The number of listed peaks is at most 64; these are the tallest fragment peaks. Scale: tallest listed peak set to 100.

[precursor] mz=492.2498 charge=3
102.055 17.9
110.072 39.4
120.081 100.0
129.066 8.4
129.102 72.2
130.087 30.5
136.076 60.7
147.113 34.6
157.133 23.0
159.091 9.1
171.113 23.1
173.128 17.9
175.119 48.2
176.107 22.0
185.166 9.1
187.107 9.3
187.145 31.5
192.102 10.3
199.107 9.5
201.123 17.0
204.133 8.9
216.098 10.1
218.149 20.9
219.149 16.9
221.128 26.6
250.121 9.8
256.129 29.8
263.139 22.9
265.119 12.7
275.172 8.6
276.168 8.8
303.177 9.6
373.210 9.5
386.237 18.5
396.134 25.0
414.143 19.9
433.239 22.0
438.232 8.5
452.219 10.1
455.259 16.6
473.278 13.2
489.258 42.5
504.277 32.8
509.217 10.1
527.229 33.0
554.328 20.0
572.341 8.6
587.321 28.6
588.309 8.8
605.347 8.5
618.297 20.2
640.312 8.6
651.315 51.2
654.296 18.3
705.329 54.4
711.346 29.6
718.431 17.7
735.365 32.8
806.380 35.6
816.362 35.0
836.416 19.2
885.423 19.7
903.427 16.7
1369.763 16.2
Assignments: 147.113: y1+; 218.149: y2+; 433.239: y4+; 504.277: y5+; 651.315: y6+; 414.143: b3+; 527.229: b4+; 640.312: b5+; 711.346: b6+; 129.102: y1-H2O+; 130.087: y1-NH3+; 201.123: y2-NH3+; 396.134: b3-H2O+; 509.217: b4-H2O+; 102.055: a1+; 110.072: immonium H
Suggested sequence: EHM(ox)LIAIM(ox)ANTAK
Certainty: 99%
Also possible: none
Elemental formula: C62H107N17O20S2 | Bond coverage: 9 of 12 | Protein: OPT oligopeptide transporter (SMACR_03063, A0A8S8ZU29) | Protein positions: 230-242 | Taxon: Sordaria macrospora | Order taken from the database: E1-M3, N10-T11

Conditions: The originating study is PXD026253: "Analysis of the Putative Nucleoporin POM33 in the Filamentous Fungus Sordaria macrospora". The biological material was derived from Sordaria macrospora. Sample conditions: material: mycelium; medium: biomalt maize medium (BMM), liquid; time: 3 days growth; extract: anti-TagRFP-T pulldown, in-gel tryptic digest. Digested with trypsin. Measurements were performed with Q Exactive HF as the instrument. Fragment peaks have been charge-reduced to 1+ wherever their charge could be determined.